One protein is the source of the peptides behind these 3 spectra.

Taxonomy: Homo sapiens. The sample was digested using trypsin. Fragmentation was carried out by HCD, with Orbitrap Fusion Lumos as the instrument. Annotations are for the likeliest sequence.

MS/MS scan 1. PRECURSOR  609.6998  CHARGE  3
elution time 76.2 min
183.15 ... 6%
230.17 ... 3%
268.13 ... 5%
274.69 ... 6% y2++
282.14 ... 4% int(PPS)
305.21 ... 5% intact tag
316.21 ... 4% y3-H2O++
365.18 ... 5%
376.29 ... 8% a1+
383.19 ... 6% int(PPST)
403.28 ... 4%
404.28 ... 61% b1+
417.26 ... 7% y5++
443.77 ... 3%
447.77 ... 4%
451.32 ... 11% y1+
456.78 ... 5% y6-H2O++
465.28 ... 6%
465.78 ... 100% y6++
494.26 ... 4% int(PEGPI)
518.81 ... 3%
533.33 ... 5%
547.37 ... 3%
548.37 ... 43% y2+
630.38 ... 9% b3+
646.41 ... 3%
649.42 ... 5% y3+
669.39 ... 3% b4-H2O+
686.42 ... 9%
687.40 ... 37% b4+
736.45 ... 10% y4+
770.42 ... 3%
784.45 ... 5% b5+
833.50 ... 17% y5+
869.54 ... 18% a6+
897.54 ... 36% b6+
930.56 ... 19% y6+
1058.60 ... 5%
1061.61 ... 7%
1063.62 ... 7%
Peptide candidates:
1. (tmtpro)-VPEGPIPPSTPK(tmtpro)	0.99

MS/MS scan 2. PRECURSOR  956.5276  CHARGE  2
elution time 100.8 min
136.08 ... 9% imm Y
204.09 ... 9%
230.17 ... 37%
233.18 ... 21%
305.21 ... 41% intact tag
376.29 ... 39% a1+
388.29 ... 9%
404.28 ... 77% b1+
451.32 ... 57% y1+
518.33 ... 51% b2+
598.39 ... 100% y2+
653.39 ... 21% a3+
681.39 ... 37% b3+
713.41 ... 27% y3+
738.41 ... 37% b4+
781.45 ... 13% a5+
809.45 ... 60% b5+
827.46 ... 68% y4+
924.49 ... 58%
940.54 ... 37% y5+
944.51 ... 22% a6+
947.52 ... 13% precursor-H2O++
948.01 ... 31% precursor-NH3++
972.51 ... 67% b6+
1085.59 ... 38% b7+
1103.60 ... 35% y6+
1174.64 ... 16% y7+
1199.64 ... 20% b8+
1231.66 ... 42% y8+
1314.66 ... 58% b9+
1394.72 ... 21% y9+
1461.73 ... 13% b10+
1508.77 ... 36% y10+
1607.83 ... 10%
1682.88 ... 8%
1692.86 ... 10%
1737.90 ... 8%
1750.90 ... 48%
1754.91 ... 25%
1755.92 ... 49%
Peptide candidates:
1. (tmtpro)-VNYGAYINDFK(tmtpro)	0.99

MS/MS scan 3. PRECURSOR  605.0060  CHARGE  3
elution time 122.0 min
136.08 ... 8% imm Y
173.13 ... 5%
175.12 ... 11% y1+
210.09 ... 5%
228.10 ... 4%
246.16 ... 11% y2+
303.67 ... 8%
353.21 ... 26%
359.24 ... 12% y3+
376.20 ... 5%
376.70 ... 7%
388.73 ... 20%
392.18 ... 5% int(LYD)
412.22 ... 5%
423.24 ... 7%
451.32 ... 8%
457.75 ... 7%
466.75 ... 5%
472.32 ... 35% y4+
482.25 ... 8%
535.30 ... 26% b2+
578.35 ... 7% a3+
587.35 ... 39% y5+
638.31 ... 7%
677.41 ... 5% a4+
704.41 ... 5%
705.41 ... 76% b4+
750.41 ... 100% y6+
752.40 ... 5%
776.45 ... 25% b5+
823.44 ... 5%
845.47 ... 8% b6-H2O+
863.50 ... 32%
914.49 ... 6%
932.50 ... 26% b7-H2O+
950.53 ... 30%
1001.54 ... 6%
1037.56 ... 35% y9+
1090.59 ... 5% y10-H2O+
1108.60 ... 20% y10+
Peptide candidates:
1. (tmtpro)-TEAVASSLYDILAR	0.99

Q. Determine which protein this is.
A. Beta-galactosidase (GLB1, P16278).

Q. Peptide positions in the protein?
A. TEAVASSLYDILAR (286-299), VPEGPIPPSTPK (360-371), VNYGAYINDFK (483-493).

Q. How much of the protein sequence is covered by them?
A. 37 of 677 residues covered (5%).